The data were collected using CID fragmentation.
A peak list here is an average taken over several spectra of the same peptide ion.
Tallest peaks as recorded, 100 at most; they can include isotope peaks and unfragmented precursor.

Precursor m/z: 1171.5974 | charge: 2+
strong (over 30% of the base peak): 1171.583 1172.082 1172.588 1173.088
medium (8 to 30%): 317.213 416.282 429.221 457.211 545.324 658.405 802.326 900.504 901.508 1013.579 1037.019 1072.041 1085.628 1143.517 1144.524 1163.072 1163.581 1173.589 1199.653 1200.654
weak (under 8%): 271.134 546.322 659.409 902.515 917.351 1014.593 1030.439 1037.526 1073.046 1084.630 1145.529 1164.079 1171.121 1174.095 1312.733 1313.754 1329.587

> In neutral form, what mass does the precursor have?
(m/z − 1.00728) × 2 = 2341.180 Da.

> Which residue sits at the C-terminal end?
Lysine (K)

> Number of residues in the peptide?
It contains 21 residues.

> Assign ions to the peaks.
y3 317.213
y4 416.282
y5 545.324
y6 658.405
y8 900.504
y9 1013.579
y10 1084.630
y11 1199.653
y12 1312.733
y19²⁺ 1072.041
b3 271.134
b4 457.211
b7 802.326
b8 917.351
b9 1030.439
b10 1143.517
b12 1329.587
a4 429.221
precursor-NH3²⁺ 1163.072
precursor²⁺ 1171.583
y5 iso1 546.322
y6 iso1 659.409
y8 iso1 901.508
y8 iso2 902.515
y9 iso1 1014.593
b10 iso1 1144.524
b10 iso2 1145.529
precursor-NH3²⁺ iso1 1163.581
precursor-NH3²⁺ iso2 1164.079
precursor²⁺ iso1 1172.082
precursor²⁺ iso2 1172.588
precursor²⁺ iso3 1173.088
y11 iso1 1200.654
y12 iso1 1313.754

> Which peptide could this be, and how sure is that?
AQAWTDEDLLDALNQLEVGLK (0.99)

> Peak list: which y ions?
y3, y4, y5, y6, y8, y9, y10, y11, y12 and y19.